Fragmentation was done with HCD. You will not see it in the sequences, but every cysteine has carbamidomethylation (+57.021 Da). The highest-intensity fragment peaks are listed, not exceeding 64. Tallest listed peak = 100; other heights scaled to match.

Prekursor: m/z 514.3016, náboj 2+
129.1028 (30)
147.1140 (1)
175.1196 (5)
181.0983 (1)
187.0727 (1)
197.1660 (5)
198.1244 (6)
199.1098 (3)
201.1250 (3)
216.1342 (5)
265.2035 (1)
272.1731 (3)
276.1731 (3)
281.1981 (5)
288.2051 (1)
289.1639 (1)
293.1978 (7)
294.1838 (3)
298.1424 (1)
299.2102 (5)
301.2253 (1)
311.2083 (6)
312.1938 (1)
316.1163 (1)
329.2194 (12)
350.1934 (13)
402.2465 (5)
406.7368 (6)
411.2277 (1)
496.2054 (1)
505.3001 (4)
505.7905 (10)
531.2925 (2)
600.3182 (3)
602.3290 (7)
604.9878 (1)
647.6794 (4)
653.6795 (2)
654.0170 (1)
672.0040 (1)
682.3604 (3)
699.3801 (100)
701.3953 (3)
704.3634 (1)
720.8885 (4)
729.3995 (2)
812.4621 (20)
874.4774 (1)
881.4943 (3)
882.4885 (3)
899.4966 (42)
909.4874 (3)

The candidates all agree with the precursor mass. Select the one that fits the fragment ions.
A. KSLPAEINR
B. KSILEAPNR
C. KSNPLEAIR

A; KSLPAEINR.

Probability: 0.99
Annotation:
mz,ion
699.3801,y6
899.4966,y8
812.4621,y7
350.1934,y6^2
329.2194,b3
505.7905,prec-NH3^2
602.3290,y5
198.1244,b2-H2O
311.2083,b3-H2O
406.7368,y7^2
175.1196,y1
402.2465,y3
216.1342,b2
505.3001,prec-H2O^2
682.3604,y6-NH3
199.1098,b2-NH3
881.4943,y8-H2O
201.1250,int. SL
531.2925,y4
411.2277,int. LPAE
301.2253,a3
289.1639,y2
312.1938,b3-NH3
298.1424,int. PAE